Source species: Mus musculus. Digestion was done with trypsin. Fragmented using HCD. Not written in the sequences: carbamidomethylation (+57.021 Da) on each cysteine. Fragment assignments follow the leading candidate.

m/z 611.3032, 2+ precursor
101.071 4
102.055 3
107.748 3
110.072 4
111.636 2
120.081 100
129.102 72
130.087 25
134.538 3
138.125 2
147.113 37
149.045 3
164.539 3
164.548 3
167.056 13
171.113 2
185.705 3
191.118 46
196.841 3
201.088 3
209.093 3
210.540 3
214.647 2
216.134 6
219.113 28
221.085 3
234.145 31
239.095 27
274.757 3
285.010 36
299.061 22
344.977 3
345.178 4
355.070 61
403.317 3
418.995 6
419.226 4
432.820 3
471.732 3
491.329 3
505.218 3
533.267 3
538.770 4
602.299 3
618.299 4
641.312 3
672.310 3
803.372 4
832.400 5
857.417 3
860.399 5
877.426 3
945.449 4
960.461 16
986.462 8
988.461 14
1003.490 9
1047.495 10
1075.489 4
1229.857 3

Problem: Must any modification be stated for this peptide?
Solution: No, nothing to report.

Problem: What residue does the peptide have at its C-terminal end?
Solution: K, lysine.

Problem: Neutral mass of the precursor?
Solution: Subtract 1.00728 from the m/z and multiply the result by 2: 1220.592 Da.

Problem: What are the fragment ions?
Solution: 147.113 -> y1; 234.145 -> y2; 419.226 -> y4; 533.267 -> y5; 1003.490 -> y9; 219.113 -> b2; 618.299 -> b5; 803.372 -> b7; 860.399 -> b8; 988.461 -> b9; 1075.489 -> b10; 129.102 -> y1-H2O; 130.087 -> y1-NH3; 216.134 -> y2-H2O; 857.417 -> y8-NH3; 986.462 -> y9-NH3; 672.310 -> b6-NH3; 191.118 -> a2; 832.400 -> a8; 960.461 -> a9; 1047.495 -> a10; 602.299 -> parent-H2O^2; 201.088 -> AE internal; 101.071 -> immonium Q; 102.055 -> immonium E; 120.081 -> immonium F

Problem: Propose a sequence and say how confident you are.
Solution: FAENRANGQSK, 0.99